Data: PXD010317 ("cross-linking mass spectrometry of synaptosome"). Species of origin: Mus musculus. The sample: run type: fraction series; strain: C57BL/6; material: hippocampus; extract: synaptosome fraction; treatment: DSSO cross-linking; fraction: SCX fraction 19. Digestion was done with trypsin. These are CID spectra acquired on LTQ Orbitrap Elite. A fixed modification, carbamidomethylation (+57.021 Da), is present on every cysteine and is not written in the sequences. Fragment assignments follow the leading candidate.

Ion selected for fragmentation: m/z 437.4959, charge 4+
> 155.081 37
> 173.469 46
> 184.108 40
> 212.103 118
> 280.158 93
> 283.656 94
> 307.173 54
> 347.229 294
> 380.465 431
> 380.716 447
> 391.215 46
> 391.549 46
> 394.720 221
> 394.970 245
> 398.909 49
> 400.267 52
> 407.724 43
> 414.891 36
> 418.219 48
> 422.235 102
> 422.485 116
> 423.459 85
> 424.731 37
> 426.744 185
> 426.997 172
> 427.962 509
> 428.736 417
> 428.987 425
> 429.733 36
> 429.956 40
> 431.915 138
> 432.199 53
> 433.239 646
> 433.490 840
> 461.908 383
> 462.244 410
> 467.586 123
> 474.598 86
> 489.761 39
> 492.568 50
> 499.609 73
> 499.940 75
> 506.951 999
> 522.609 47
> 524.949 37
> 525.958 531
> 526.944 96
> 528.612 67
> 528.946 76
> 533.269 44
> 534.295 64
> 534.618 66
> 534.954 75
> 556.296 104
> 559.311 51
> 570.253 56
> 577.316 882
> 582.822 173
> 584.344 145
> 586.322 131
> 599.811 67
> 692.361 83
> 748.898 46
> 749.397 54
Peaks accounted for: 347.229 y3, 559.311 y5, 280.158 y5^2, 534.295 y10^2, 582.822 y11^2, 474.598 y13^3, 506.951 y14^3, 380.465 y14^4, 525.958 y15^3, 394.720 y15^4, 467.586 b13^3, 212.103 b2-NH3, 155.081 b3-NH3^2, 283.656 b5-NH3^2, 586.322 b11-NH3^2, 692.361 b13-NH3^2, 748.898 b14-NH3^2, 433.239 parent-NH3^4, 380.716 y14^4 13C, 394.970 y15^4 13C, 433.490 parent-NH3^4 13C, 749.397 b14-NH3^2 13C
Suggested sequence: K[Carbamyl]GPTRPPRPGTPDLSK (0.60); [Carbamyl]-KGPTRPPRPGTPDLSK (0.20); none of these (0.20)